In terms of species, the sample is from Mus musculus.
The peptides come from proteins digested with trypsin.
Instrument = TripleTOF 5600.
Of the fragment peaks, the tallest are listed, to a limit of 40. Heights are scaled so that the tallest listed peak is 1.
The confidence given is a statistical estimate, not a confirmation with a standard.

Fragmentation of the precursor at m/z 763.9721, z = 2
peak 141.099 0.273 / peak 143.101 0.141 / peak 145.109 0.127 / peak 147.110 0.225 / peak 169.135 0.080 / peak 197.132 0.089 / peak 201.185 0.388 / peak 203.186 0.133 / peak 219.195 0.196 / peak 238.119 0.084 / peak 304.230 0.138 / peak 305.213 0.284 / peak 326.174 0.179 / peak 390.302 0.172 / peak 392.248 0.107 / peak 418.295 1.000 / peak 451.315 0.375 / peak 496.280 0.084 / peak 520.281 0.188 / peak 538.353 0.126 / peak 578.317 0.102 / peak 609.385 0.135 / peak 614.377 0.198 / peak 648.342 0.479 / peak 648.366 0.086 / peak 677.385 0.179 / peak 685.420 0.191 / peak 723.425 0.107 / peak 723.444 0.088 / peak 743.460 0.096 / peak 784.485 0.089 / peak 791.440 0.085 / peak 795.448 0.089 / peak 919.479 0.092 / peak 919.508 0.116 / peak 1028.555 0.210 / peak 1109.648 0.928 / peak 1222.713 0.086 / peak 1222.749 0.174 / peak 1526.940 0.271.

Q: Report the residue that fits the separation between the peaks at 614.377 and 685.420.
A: The difference is 71.043, which corresponds to alanine (A), residue mass 71.037.

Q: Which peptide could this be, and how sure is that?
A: (+304.21)-LPVEVAYK(+304.21) [confident]

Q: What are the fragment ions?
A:
y1: 451.315
y2: 614.377
y3: 685.420
y4: 784.485
y7: 1109.648
b1: 418.295
b4: 743.460
a1: 390.302
parent: 1526.940
whole tag: 305.213